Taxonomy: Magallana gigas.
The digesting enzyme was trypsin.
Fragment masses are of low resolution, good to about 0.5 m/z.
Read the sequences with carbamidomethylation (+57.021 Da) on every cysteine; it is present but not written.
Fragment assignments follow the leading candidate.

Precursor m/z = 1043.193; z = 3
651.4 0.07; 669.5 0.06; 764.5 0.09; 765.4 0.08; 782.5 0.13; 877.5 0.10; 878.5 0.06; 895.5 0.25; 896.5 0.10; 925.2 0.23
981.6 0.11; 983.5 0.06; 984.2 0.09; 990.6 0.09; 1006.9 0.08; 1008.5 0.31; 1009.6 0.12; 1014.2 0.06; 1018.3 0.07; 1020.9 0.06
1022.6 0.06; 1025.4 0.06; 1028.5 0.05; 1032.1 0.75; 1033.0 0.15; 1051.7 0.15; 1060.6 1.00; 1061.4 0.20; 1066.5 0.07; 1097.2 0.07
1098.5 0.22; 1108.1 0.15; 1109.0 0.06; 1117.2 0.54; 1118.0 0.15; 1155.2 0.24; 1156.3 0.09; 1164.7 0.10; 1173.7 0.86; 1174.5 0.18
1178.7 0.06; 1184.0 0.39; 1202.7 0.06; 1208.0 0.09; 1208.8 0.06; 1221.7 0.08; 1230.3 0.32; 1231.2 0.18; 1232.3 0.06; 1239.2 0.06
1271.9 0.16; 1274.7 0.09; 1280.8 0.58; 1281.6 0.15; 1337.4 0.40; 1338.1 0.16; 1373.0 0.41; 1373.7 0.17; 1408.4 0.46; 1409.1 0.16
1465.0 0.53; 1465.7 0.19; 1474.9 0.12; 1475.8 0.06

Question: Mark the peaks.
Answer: y9+ at 1066.5, y11+ at 1373.7, y15++ at 925.2, y16++ at 981.6, y17++ at 1032.1, y18++ at 1060.6, y19++ at 1117.2, y20++ at 1173.7, y21++ at 1230.3, y22++ at 1280.8, y23++ at 1337.4, y24++ at 1373.0, y25++ at 1408.4, y26++ at 1465.0, b7+ at 669.5, b8+ at 782.5, b9+ at 895.5, b10+ at 1008.5, b23++ at 1239.2, y20-H2O++ at 1164.7, b8-H2O+ at 764.5, b10-H2O+ at 990.6, b19-H2O++ at 1022.6, b9+ isotope at 896.5

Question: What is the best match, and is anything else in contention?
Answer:
* AQLAAITLIIGTLEQMSCFGDENHEPLR, probability 99%

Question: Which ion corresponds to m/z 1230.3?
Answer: At m/z 1230.3: y21++, corresponding to the last 21 residues (LIIGTLEQMSCFGDENHEPLR), charge 2+.

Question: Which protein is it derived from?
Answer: Vacuolar protein sorting-associated protein 35 (A0A8W8JX11), residues 630 to 657 (shared; other genes: 3).

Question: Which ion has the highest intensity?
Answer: The annotation at m/z 1060.6 is y18++, which stands for the last 18 residues (GTLEQMSCFGDENHEPLR), charge 2+.

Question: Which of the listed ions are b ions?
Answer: b7, b8, b9, b10 and b23.